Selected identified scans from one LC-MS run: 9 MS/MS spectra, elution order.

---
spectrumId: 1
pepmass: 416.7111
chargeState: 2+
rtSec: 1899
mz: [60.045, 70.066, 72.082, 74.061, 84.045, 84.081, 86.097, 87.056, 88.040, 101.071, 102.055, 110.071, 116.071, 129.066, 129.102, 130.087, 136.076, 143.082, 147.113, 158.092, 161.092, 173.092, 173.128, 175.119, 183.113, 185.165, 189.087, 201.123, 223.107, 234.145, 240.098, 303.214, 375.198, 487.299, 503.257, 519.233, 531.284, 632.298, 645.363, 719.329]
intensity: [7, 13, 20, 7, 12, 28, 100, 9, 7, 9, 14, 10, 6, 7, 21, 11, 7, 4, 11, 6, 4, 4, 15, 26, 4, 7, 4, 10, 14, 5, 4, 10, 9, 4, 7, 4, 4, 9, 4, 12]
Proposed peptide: LSEQAER (99%)
PTMs: none; Error: -1.2 ppm; Backbone bonds with an ion: 5 of 6; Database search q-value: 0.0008; Order not shown by the fragments: A5-E6
Fragment matches:
  86.10 immonium L/I
  175.12 y1
  173.13 a2
  102.06 immonium E
  84.05 immonium E-18
  719.33 y6
  201.12 b2
  375.20 y3
  101.07 immonium Q
  632.30 y5
  503.26 y4
  60.05 immonium S
  158.09 y1-17
  183.11 b2-18

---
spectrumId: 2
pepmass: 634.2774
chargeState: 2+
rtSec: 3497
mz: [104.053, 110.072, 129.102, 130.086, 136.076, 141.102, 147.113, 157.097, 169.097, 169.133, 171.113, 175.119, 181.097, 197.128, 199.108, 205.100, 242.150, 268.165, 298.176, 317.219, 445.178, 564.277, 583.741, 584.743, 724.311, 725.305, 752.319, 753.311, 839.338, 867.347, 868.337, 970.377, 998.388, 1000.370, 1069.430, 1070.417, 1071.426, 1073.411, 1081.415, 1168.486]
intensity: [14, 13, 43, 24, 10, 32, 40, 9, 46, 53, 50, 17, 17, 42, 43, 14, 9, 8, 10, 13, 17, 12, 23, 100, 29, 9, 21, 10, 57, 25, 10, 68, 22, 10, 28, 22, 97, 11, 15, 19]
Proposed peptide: VPTMDC(+57.02)C(+57.02)SGIK (99%)
PTMs: carbamidomethylation on C6 and carbamidomethylation on C7; Error: -0.3 ppm; Backbone bonds with an ion: 8 of 10; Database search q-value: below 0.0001; Order not shown by the fragments: C7-S8, G9-I10
Fragment matches:
  584.74 y10^2+
  1071.43 y9
  970.38 y8
  839.34 y7
  169.13 a2
  171.11 internal GI
  199.11 internal PT
  129.10 y1-18
  197.13 b2
  147.11 y1
  724.31 y6
  130.09 y1-17
  1168.49 y10
  181.10 internal PT-18
  445.18 internal PTMD
  104.05 immonium M
  317.22 y3
  564.28 y5
  298.18 b3

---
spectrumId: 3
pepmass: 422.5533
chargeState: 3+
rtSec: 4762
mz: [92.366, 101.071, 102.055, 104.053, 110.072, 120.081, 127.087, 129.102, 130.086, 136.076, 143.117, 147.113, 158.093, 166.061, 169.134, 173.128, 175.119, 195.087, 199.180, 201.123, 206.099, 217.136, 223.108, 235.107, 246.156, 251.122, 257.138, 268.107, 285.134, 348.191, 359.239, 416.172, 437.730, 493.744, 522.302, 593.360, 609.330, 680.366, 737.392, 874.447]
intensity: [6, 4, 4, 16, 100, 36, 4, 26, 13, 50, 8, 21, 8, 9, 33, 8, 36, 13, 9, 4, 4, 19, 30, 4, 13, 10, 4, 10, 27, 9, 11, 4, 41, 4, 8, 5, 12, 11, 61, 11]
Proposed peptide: IMFHGASYLAR (99%)
PTMs: none; Error: -0.5 ppm; Backbone bonds with an ion: 8 of 10; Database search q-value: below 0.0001; Order not shown by the fragments: I1-F3
Fragment matches:
  110.07 immonium H
  737.39 y7
  136.08 immonium Y
  437.73 y8^2+
  175.12 y1
  120.08 immonium F
  285.13 internal FH
  217.14 a2
  104.05 immonium M
  195.09 internal HG
  246.16 y2
  609.33 y5
  874.45 y8
  680.37 y6
  359.24 y3
  348.19 internal YLA
  522.30 y4
  158.09 y1-17
  416.17 internal MFH
  257.14 internal FH-28

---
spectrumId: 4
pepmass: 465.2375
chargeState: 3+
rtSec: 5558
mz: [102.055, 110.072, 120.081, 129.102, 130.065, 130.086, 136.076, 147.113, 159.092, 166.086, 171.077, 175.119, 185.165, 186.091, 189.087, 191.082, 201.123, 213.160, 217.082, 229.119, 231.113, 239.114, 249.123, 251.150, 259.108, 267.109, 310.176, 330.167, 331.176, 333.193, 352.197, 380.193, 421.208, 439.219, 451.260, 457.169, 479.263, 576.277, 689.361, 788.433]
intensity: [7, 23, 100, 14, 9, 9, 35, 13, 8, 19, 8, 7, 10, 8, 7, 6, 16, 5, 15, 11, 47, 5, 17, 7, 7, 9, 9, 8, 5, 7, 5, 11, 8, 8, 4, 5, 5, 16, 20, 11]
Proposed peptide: EFTDLVLHEYK (99%)
PTMs: none; Error: -1.3 ppm; Backbone bonds with an ion: 7 of 10; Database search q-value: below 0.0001; Order not shown by the fragments: E1-D4
Fragment matches:
  120.08 immonium F
  136.08 immonium Y
  110.07 immonium H
  689.36 y5
  249.12 a2
  576.28 y4
  201.12 internal DL-28
  217.08 internal TD
  129.10 y1-18
  147.11 y1
  229.12 internal DL
  380.19 internal LHE
  788.43 y6
  185.17 internal LV-28
  267.11 internal HE
  130.09 y1-17
  310.18 y2
  330.17 internal TDL
  439.22 y3
  421.21 y3-18
  102.06 a1
  251.15 internal LH
  189.09 internal TD-28
  259.11 b2-18
  479.26 internal VLHE
  213.16 internal LV
  239.11 internal HE-28
  451.26 y7^2+

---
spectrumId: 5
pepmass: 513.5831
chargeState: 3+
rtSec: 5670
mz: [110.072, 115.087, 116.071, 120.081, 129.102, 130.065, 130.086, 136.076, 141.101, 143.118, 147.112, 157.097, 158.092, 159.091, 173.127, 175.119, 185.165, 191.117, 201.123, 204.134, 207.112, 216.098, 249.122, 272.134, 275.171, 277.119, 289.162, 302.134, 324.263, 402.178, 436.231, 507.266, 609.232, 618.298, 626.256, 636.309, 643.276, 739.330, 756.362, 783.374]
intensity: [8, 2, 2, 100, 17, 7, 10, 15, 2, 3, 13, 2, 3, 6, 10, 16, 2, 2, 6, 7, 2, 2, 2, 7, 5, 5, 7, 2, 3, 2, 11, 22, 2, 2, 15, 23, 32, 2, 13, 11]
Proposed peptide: QNREDIFEAFNR (99%)
PTMs: none; Error: +0.1 ppm; Backbone bonds with an ion: 7 of 11; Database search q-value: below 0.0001; Order not shown by the fragments: Q1-D5
Fragment matches:
  120.08 immonium F
  643.28 b5
  636.31 y5
  507.27 y4
  175.12 y1
  626.26 b5-17
  756.36 b6
  436.23 y3
  783.37 y6
  272.13 y2-17
  289.16 y2
  277.12 internal FE
  158.09 y1-17
  739.33 b6-17
  618.30 y5-18
  249.12 internal FE-28

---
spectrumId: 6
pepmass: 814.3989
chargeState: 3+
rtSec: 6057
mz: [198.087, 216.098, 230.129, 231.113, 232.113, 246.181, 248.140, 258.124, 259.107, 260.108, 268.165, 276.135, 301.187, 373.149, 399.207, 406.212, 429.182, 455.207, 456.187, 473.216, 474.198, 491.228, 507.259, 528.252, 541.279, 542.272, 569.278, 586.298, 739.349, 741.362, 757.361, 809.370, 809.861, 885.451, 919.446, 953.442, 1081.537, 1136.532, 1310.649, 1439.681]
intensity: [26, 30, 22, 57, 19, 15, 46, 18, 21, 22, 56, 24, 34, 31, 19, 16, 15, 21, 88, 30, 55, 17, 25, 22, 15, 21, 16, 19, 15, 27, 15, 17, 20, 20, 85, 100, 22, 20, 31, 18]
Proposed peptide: QFNTIPGLMEGTAKPDYATC(+57.02)VK (99%)
PTMs: carbamidomethylation on C20; Error: -0.7 ppm; Backbone bonds with an ion: 11 of 21; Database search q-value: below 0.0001; Order not shown by the fragments: Q1-F2, N3-T4, P6-M9, G11-A13, P15-D16, Y17-A18, V21-K22
Fragment matches:
  953.44 y8
  919.45 y17^2+
  268.17 internal IPG
  474.20 b4-17
  248.14 a2
  301.19 internal TAK
  1310.65 y12
  373.15 b3-17
  216.10 internal NT
  473.22 b4-18
  741.36 y6
  198.09 internal NT-18
  507.26 y4
  276.14 b2
  260.11 internal C(+57.02)V
  528.25 internal PGLME
  1081.54 y9
  259.11 b2-17
  232.11 internal C(+57.02)V-28
  586.30 b5-18
  399.21 internal PGLM
  258.12 b2-18
  1439.68 y13
  491.23 b4
  406.21 y3
  246.18 y2
  541.28 y9^2+

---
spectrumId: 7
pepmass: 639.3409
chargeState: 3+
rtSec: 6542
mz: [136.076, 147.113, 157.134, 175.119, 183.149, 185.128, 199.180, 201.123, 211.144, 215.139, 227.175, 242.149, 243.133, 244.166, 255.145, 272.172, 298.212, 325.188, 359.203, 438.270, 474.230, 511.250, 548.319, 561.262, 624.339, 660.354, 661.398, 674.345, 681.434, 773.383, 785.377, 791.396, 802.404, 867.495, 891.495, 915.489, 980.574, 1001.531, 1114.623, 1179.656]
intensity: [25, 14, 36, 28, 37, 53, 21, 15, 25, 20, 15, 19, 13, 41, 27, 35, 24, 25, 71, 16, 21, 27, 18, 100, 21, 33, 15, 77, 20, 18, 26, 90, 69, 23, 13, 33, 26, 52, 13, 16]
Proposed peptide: KTTESLMPLLQLSDSPR (99%)
PTMs: none; Error: -4.0 ppm; Backbone bonds with an ion: 10 of 16; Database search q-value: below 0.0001; Order not shown by the fragments: K1-L6, P8-L9
Fragment matches:
  561.26 y5
  791.40 b7
  674.35 y6
  359.20 y3
  802.40 y7
  1001.53 b9
  183.15 internal PL-28
  272.17 y2
  660.35 b6
  915.49 y8
  175.12 y1
  255.15 y2-17
  785.38 y7-17
  211.14 internal PL
  474.23 y4
  199.18 internal LL-28
  242.15 internal LQ
  773.38 b7-18
  201.12 internal SL
  227.18 internal LL
  1114.62 b10

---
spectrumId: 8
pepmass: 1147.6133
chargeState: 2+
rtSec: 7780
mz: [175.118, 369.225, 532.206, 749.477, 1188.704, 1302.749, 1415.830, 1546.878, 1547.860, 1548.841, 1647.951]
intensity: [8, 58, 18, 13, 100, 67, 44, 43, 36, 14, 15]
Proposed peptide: ETGFDVVMINPGTALGPLLPPR (90%)
PTMs: none; Error: -0.9 ppm; Backbone bonds with an ion: 7 of 21; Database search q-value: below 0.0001; Order not shown by the fragments: E1-V7, P11-L15, G16-L19
Fragment matches:
  1188.70 y12
  1302.75 y13
  369.23 y3
  1415.83 y14
  1546.88 y15
  532.21 b5-18
  749.48 y7
  175.12 y1

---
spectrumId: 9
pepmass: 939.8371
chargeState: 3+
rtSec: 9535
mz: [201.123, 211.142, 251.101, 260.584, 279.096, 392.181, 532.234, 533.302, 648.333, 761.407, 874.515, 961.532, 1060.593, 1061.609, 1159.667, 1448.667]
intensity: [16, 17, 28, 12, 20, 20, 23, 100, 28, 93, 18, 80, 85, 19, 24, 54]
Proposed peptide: DYISAIADELKDNPLVVSILDGSTLR (90%)
PTMs: none; Error: +3.1 ppm; Backbone bonds with an ion: 10 of 25; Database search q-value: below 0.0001; Order not shown by the fragments: D1-Y2, S4-N13, P14-L15, G22-R26
Fragment matches:
  533.30 y5
  761.41 y7
  1060.59 y10
  961.53 y9
  1448.67 b13
  648.33 y6
  251.10 a2
  1159.67 y11
  532.23 b5-18
  279.10 b2
  392.18 b3
  874.52 y8
  211.14 internal PL
  201.12 internal IS

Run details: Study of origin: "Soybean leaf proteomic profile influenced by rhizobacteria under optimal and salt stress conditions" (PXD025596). This sample is of Glycine max origin. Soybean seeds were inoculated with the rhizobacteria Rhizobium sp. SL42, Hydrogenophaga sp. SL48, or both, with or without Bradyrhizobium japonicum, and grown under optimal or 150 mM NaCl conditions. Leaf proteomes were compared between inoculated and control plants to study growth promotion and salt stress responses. Conditions of this sample: material: leaf; setting: growth chamber, vermiculite; time: 28 days after planting. Protein cleavage by trypsin. Instrument: Q Exactive HF.